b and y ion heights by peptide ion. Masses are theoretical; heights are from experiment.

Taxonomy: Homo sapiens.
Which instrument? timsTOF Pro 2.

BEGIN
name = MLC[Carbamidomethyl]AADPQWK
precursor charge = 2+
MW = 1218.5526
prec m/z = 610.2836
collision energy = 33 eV
|| n || peak_mz || Rel. Int. || Annotation ||
|| 1 || 333.192 || 100 || y(2) ||
|| 2 || 405.162 || 55 || b(3) ||
|| 3 || 461.251 || 37 || y(3) ||
|| 4 || 547.237 || 34 || b(5) ||
|| 5 || 558.303 || 87 || y(4) ||
|| 6 || 673.330 || 8 || y(5) ||
|| 7 || 744.367 || 36 || y(6) ||
|| 8 || 815.405 || 38 || y(7) ||
|| 9 || 975.435 || 23 || y(8) ||
|| 10 || 1088.519 || 16 || y(9) ||
END

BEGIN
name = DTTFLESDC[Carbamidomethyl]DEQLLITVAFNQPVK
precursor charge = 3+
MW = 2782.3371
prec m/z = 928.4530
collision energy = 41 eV
|| n || peak_mz || Rel. Int. || Annotation ||
|| 1 || 343.234 || 64 || y(3) ||
|| 2 || 471.293 || 12 || y(4) ||
|| 3 || 578.282 || 50 || b(5) ||
|| 4 || 585.336 || 25 || y(5) ||
|| 5 || 707.325 || 27 || b(6) ||
|| 6 || 732.404 || 100 || y(6) ||
|| 7 || 803.441 || 16 || y(7) ||
|| 8 || 1003.557 || 27 || y(9) ||
|| 9 || 1116.641 || 54 || y(10) ||
END

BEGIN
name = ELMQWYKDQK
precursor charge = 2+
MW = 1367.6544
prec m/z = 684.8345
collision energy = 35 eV
|| n || peak_mz || Rel. Int. || Annotation ||
|| 1 || 243.134 || 22 || b(2) ||
|| 2 || 275.171 || 42 || y(2) ||
|| 3 || 374.174 || 26 || b(3) ||
|| 4 || 390.198 || 62 || y(3) ||
|| 5 || 502.233 || 52 || b(4) ||
|| 6 || 518.293 || 76 || y(4) ||
|| 7 || 681.357 || 53 || y(5) ||
|| 8 || 688.312 || 28 || b(5) ||
|| 9 || 851.376 || 50 || b(6) ||
|| 10 || 867.436 || 82 || y(6) ||
|| 11 || 979.471 || 34 || b(7) ||
|| 12 || 995.495 || 46 || y(7) ||
|| 13 || 1094.498 || 59 || b(8) ||
|| 14 || 1126.535 || 100 || y(8) ||
|| 15 || 1239.619 || 51 || y(9) ||
END

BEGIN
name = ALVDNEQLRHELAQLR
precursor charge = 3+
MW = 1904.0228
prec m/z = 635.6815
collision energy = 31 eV
|| n || peak_mz || Rel. Int. || Annotation ||
|| 1 || 284.197 || 10 || b(3) ||
|| 2 || 487.299 || 12 || y(4) ||
|| 3 || 511.796 || 56 || y(8) 2+ ||
|| 4 || 600.383 || 40 || y(5) ||
|| 5 || 632.368 || 31 || y(10) 2+ ||
|| 6 || 696.889 || 28 || y(11) 2+ ||
|| 7 || 745.392 || 34 || b(13) 2+ ||
|| 8 || 753.910 || 63 || y(12) 2+ ||
|| 9 || 770.368 || 55 || b(7) ||
|| 10 || 811.424 || 64 || y(13) 2+ ||
|| 11 || 860.958 || 100 || y(14) 2+ ||
|| 12 || 866.484 || 8 || y(7) ||
|| 13 || 917.500 || 21 || y(15) 2+ ||
|| 14 || 1305.655 || 9 || b(11) ||
END

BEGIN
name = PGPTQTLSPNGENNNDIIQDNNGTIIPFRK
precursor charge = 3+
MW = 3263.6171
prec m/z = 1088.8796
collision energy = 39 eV
|| n || peak_mz || Rel. Int. || Annotation ||
|| 1 || 481.241 || 100 || b(5) ||
|| 2 || 547.335 || 59 || y(4) ||
|| 3 || 582.288 || 43 || b(6) ||
|| 4 || 695.372 || 41 || b(7) ||
|| 5 || 782.404 || 79 || b(8) ||
|| 6 || 1285.633 || 35 || y(23) 2+ ||
|| 7 || 1342.175 || 16 || y(24) 2+ ||
END